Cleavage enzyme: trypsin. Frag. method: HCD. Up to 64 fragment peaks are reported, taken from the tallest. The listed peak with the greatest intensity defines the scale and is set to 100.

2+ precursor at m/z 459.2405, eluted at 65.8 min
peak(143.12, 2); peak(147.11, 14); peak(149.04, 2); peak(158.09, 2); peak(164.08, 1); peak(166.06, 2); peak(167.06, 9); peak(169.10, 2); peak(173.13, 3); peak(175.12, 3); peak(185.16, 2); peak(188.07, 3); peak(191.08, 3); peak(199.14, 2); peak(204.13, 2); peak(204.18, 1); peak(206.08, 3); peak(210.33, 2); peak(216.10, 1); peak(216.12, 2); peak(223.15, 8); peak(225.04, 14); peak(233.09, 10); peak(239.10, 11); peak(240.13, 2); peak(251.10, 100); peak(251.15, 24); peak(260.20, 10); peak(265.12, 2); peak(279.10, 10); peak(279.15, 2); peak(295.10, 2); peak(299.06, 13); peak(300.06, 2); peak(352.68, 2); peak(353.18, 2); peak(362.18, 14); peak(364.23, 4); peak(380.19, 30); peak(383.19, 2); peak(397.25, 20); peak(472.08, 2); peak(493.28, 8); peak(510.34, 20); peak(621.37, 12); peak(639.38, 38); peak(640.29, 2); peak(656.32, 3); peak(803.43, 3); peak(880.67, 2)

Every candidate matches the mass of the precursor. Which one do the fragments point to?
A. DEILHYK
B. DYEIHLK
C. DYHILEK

Candidate B, DYEIHLK.

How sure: high, 99%
Labelled peaks: y1 at 147.11 | int. IH-28 at 223.15 | a2 at 251.10 | int. IH at 251.15 | y2 at 260.20 | b2 at 279.10 | int. EIH-18 at 362.18 | int. IHL at 364.23 | int. EIH at 380.19 | y3 at 397.25 | int. EIHL at 493.28 | y4 at 510.34 | y5-18 at 621.37 | y5 at 639.38